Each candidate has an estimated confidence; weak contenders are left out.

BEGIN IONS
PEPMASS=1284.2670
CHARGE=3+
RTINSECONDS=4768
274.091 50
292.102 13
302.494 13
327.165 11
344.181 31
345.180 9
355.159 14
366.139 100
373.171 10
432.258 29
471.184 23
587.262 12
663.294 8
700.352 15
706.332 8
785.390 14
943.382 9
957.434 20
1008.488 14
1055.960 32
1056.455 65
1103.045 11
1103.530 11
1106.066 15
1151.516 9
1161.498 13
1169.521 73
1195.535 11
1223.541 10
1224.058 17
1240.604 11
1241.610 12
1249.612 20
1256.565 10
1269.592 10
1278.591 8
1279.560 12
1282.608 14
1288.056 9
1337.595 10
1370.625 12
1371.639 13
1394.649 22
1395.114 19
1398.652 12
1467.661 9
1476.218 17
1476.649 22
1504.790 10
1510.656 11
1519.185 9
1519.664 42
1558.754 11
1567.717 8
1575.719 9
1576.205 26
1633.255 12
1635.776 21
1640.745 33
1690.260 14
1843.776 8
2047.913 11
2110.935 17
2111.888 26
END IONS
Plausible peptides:
1) ADSVVDLLSYNVQ[Deamidated]GSGETTYDHKNTFTLSC[Carbamidomethyl]DGSLR (0.90)
Modifications: deamidation on Q13 and carbamidomethylation on C30
Calculated mass: 3849.7639 Da
Cleavages seen: 13 of 34
Protein: Apolipoprotein B-100 (APOB, P04114)
Measured neutral mass: 3849.779 Da
Order taken from the database: A1-V4, S9-N11, G14-S15, G16-T19, Y20-D21, H22-K23, N24-D31, G32-R35
Annotation: 432.258 [y4]; 1370.625 [y12]; 1635.776 [y14 +HK]; 957.434 [y16^2 +YD]; 1151.516 [y20^2]; 1223.541 [y22^2 +GS]; 1288.056 [y23^2 +Q[Deamidated]]; 1337.595 [y24^2 +V]; 1519.664 [y27^2 +SYN]; 1576.205 [y28^2 +L]; 1690.260 [y30^2 +DL]; 373.171 [b4]; 587.262 [b6 +VD]; 700.352 [b7 +L]; 1279.560 [y23-17^2]; 1510.656 [y27-18^2]; 355.159 [b4-18]; 1371.639 [y12+i]

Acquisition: Source organism: Homo sapiens. Experimental condition: material: depleted plasma; treatment: adalimumab; clinical group: axial spondyloarthritis, non-responder. Peptides were generated by digestion with trypsin. Note that the instrument was Q Exactive HF.